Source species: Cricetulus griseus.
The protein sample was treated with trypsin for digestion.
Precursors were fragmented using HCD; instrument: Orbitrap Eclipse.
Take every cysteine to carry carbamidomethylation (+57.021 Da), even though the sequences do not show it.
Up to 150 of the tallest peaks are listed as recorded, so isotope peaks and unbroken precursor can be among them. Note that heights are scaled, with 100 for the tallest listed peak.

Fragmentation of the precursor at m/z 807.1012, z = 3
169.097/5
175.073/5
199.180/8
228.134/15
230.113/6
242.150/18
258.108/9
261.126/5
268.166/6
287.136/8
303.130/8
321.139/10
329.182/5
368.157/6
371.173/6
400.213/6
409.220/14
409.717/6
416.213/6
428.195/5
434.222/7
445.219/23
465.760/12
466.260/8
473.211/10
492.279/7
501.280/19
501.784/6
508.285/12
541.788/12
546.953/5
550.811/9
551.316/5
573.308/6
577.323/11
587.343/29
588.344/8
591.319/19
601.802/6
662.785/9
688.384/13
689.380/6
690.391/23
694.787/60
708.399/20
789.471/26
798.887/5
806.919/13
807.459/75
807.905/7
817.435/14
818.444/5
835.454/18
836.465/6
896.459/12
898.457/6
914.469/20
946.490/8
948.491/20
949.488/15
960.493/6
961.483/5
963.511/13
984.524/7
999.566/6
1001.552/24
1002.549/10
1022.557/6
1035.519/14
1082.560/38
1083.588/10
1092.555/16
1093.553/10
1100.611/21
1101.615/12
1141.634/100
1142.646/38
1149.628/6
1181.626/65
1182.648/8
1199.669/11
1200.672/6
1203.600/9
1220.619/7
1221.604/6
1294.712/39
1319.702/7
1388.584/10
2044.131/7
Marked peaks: [(587.343, "y5"), (688.384, "y6 +T"), (835.454, "y7 +F"), (963.511, "y8 +Q"), (1092.555, "y9 +E"), (1220.619, "y10 +Q"), (1319.702, "y11 +V"), (228.134, "b2 +QV"), (817.435, "b7"), (409.220, "b7(2+)"), (465.760, "b8(2+) +I"), (1001.552, "b9 +A"), (501.280, "b9(2+)"), (1100.611, "b10 +V"), (550.811, "b10(2+)"), (1199.669, "b11 +V"), (409.717, "y7-NH3(2+)"), (946.490, "y8-NH3"), (1203.600, "y10-NH3"), (601.802, "y10-H2O(2+)"), (914.469, "y16-NH3(2+)"), (400.213, "b7-H2O(2+)"), (984.524, "b9-NH3"), (492.279, "b9-H2O(2+)"), (1083.588, "b10-NH3"), (1182.648, "b11-NH3"), (466.260, "b8(2+) iso1"), (501.784, "b9(2+) iso1"), (551.316, "b10(2+) iso1"), (588.344, "y5 iso1"), (818.444, "b7 iso1"), (836.465, "y7 iso1"), (1002.549, "b9 iso1"), (1093.553, "y9 iso1"), (1101.615, "b10 iso1"), (1200.672, "b11 iso1")]
Sequences that fit:
#1 QVIHPNQIAVVQEQFTPTLEK - almost certain, 99%
Chemical formula: C109H175N29O33 | Calculated mass: 2418.2907 Da | Mass error: -3.7 ppm | Matched intensity: 32% | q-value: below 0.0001 | Observed mass: 2418.282 Da